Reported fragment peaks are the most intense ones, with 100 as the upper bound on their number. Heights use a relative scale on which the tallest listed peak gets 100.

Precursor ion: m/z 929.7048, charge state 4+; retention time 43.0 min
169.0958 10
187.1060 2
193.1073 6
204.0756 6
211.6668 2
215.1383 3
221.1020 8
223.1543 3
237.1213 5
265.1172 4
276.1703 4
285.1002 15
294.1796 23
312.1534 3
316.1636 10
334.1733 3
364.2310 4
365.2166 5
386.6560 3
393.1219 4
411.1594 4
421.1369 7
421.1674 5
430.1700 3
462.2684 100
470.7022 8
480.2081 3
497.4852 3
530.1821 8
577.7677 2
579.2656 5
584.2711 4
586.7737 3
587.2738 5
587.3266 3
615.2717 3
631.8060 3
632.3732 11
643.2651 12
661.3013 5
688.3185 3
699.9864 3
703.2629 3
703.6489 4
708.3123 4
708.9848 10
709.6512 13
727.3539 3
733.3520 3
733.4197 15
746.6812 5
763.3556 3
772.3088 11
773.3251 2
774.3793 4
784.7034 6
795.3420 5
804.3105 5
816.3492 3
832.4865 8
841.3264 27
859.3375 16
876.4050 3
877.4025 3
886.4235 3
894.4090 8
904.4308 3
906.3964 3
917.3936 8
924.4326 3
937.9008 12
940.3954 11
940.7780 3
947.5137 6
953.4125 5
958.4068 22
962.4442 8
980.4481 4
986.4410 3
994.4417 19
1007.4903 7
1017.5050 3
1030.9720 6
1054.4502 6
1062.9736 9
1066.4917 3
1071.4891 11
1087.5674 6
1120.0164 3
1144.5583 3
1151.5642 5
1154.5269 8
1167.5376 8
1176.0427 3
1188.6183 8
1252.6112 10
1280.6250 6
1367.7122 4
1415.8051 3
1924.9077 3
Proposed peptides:
1. HM[Oxidation]MNLESVITYEGTHDIHLLITGM[Oxidation]DVTGIPAFK [confident]
Calculated monoisotopic mass: 3714.8096 Da; Backbone bonds with an ion: 21 of 32; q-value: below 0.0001; Protein: glutaryl-CoA dehydrogenase (ETF) (Fjoh_1290, A5FKE5); Species: Flavobacterium johnsoniae; Order not shown by the fragments: H1-M2, M3-N4, Y11-D16, G23-M24, G28-I29, F32-K33
What each peak is: 294.18 y2; 365.22 y3; 462.27 y4; 632.37 y6; 733.42 y7; 832.49 y8; 947.51 y9; 1151.56 y11; 1252.61 y12; 285.10 b2; 530.18 b4; 643.27 b5; 772.31 b6; 386.66 b6++; 859.34 b7; 430.17 b7++; 958.41 b8; 1071.49 b9; 586.77 b10++; 937.90 b16++; 994.44 b17++; 1062.97 b18++; 708.98 b18+++; 746.68 b19+++; 276.17 y2-H2O; 1087.57 y11-CH4SO; 1188.62 y12-CH4SO; 221.10 b2-CH4SO; 579.27 b5-CH4SO; 708.31 b6-CH4SO; 795.34 b7-CH4SO; 841.33 b7-H2O; 421.17 b7-H2O++; 894.41 b8-CH4SO; 940.40 b8-H2O; 470.70 b8-H2O++; 1007.49 b9-CH4SO; 1154.53 b10-H2O; 577.77 b10-H2O++; 1167.54 b20-NH3++; 615.27 a5; 169.10 int PA; 187.11 int SV; 215.14 int IT; 237.12 int TY-CO; 265.12 int TY; 316.16 int PAF; 364.23 int IHL; 393.12 int M[Oxidation]MN; 411.16 int GTHD; 421.14 int TGM[Oxidation]D

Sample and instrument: Sample species: Flavobacterium johnsoniae UW101. Conditions of this sample: strain: UW101; material: soluble fraction; extract: SDS-PAGE gel bands, trypsin digest. The protease used was trypsin. The experiment used Orbitrap Fusion Lumos as its mass spectrometer.